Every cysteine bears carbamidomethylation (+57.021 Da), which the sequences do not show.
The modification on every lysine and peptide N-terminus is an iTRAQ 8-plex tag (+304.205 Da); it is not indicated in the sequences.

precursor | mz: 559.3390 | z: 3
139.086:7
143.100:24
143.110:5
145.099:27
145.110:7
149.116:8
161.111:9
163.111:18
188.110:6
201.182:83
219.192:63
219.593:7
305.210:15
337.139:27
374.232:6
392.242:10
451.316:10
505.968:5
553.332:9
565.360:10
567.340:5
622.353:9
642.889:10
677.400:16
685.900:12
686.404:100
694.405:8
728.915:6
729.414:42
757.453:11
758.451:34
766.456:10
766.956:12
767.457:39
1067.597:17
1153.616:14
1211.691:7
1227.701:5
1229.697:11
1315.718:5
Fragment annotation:
mz,ion
305.210,tag ion
392.242,b1
451.316,y1
553.332,p-H2O^3+
565.360,y2
642.889,y6^2+
694.405,y3
Suggested sequence: STGKENK
Chance of being right: 0.90
Competing matches: none found
Formula: C51[13C]21H126N19[15N]3O22
Mass error: -4.8 ppm
Bonds covered: 4 of 6
Observed mass: 1674.995 Da

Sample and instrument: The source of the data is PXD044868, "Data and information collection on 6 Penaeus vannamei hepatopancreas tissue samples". Species: Penaeus vannamei. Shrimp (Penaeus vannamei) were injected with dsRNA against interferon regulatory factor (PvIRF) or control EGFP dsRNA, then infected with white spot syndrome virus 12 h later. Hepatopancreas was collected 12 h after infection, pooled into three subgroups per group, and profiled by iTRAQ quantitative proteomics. Experimental condition: material: hepatopancreas; treatment: white spot syndrome virus infection; time: 12 h post infection. The protease used was trypsin. Source instrument: Q Exactive HF.